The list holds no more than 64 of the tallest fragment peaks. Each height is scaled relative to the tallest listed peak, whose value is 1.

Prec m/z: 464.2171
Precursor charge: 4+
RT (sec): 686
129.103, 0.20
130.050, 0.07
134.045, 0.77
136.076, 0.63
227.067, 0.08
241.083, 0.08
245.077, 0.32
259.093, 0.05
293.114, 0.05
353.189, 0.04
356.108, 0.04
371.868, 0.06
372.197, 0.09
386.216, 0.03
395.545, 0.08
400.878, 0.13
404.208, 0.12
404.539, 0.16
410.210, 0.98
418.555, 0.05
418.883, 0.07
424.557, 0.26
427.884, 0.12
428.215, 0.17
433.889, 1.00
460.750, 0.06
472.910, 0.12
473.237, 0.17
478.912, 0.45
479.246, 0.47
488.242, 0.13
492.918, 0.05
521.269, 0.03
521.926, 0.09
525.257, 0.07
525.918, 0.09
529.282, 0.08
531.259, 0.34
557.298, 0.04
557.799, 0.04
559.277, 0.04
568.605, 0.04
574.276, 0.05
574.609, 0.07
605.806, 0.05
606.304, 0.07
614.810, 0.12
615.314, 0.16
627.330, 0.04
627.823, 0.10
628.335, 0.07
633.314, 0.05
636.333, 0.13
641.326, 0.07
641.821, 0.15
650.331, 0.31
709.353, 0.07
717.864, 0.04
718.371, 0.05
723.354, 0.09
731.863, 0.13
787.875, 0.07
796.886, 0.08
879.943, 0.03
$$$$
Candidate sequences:
  DARRRGAHHGNAYEED, probability 98%
PTMs: none; Elemental formula: C74H112N30O27; Precursor error: +4.3 ppm; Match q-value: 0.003; Source protein: DnaJ homolog subfamily A member 1 (LOC113500490, A0A7E5W8U8); Position in protein: 375-390; Neutral mass: 1852.839 Da
Matched peaks: 134.045 -> y1 +D, 460.750 -> b8^2, 529.282 -> b9^2 +H, 353.189 -> b9^3, 372.197 -> b10^3 +G, 614.810 -> b11^2 +N, 410.210 -> b11^3, 650.331 -> b12^2 +A, 433.889 -> b12^3, 731.863 -> b13^2 +Y, 488.242 -> b13^3, 531.259 -> b14^3 +E, 574.276 -> b15^3 +E, 245.077 -> y2-H2O, 605.806 -> b11-H2O^2, 606.304 -> b11-NH3^2, 641.326 -> b12-H2O^2, 641.821 -> b12-NH3^2, 723.354 -> b13-NH3^2, 787.875 -> b14-NH3^2, 241.083 -> int EE-H2O, 259.093 -> int EE, 293.114 -> int YE, 136.076 -> immonium Y, 574.609 -> b15^3 13C, 615.314 -> b11^2 13C

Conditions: The sample was taken from Trichoplusia ni. Recorded for this sample: strain: High Five cells; material: purified recombinant human UBR4/KCMF1/CALM1 complex with copurified insect proteins; extract: HisTrap affinity and size-exclusion purification. The peptides result from digestion with Asp-N. MS/MS on Orbitrap Exploris 480, fragmentation by HCD.